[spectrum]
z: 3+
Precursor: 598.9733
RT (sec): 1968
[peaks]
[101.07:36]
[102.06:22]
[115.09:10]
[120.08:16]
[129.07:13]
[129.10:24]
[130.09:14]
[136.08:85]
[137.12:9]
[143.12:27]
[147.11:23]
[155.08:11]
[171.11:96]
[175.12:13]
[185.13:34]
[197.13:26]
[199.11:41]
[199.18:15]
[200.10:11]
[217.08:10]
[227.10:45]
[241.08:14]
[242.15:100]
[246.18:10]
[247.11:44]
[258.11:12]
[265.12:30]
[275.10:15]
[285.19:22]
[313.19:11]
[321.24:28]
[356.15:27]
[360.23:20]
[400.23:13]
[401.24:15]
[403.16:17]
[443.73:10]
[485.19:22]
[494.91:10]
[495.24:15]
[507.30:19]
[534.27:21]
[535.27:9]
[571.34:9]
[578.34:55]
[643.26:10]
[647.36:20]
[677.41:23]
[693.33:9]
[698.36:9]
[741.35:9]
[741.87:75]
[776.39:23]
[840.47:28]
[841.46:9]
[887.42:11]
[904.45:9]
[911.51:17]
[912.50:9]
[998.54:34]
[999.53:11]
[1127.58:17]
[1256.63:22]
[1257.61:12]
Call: LGAAPEEESAYVAGEK[+8.0142]R[+10.0083]
Certainty: very strong
Alternatives: -
Modifications: a heavy SILAC label on K16 and a heavy SILAC label on R17 | Intensity explained: 64% | Bond coverage: 14 of 16 | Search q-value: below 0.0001 | From protein: NSFL1 cofactor p47 (NSFL1C, Q9UNZ2) | Position in protein: 157-173 | Observed mass: 1793.898 Da
Identified fragments: int GA-CO at 101.07, Imm-E at 102.06, int GA at 129.07, Imm-Y at 136.08, a2 at 143.12, b2 at 171.11, y1 at 185.13, int PE-CO at 199.11, int GAA at 200.10, int ES at 217.08, int PE at 227.10, b3 at 242.15, int AGE at 258.11, a4 at 285.19, b4 at 313.19, y2 at 321.24, int PEE at 356.15, int PEEE at 485.19, y4 at 507.30, y5 at 578.34, int PEEESA at 643.26, y6 at 677.41, y12²⁺ at 693.33, y13²⁺ at 741.87, y7 at 840.47, y8 at 911.51, y9 at 998.54, y10 at 1127.58, y11 at 1256.63

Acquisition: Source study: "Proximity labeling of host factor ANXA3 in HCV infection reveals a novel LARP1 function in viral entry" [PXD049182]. The peptides come from proteins digested with trypsin. The spectra come from Q Exactive, and fragmentation was by HCD.